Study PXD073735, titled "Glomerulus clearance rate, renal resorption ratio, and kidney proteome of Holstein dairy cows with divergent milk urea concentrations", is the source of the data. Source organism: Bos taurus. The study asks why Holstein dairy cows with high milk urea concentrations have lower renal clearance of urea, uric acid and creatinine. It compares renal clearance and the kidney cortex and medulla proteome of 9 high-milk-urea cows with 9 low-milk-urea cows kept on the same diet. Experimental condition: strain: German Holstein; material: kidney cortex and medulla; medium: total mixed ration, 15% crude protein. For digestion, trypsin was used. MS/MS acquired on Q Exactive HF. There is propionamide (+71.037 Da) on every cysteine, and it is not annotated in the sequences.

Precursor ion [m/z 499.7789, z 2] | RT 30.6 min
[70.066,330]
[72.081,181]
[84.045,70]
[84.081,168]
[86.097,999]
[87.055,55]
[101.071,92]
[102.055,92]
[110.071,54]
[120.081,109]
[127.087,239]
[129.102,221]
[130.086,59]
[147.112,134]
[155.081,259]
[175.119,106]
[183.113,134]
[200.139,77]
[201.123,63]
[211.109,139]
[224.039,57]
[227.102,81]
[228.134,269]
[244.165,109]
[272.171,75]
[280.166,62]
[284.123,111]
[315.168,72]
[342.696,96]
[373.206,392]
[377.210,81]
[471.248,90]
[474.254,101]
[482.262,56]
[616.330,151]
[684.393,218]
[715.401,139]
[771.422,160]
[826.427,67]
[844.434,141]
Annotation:
| m/z | ion |
|---|---|
| 147.112 | y1 +K |
| 373.206 | y3 +PE |
| 474.254 | y4 +T |
| 684.393 | y6 +PL |
| 342.696 | y6++ |
| 771.422 | y7 +S |
| 228.134 | b2 +LN |
| 315.168 | b3 +S |
| 129.102 | y1-H2O |
| 130.086 | y1-NH3 |
| 377.210 | y7-H2O++ |
| 211.109 | b2-NH3 |
| 200.139 | a2 |
| 227.102 | internal PE |
| 70.066 | immonium P |
| 84.045 | immonium E-H2O |
| 84.081 | immonium K-NH3 |
| 86.097 | immonium L/I |
| 87.055 | immonium N |
| 102.055 | immonium E |
Peptide: LNSPLTPEK
Estimated probability: 99%
Modifications: none | Precursor mass error: -1.2 ppm | Backbone bonds with an ion: 5 of 8 | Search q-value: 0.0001 | Order taken from the database: L1-N2, P4-L5, P7-E8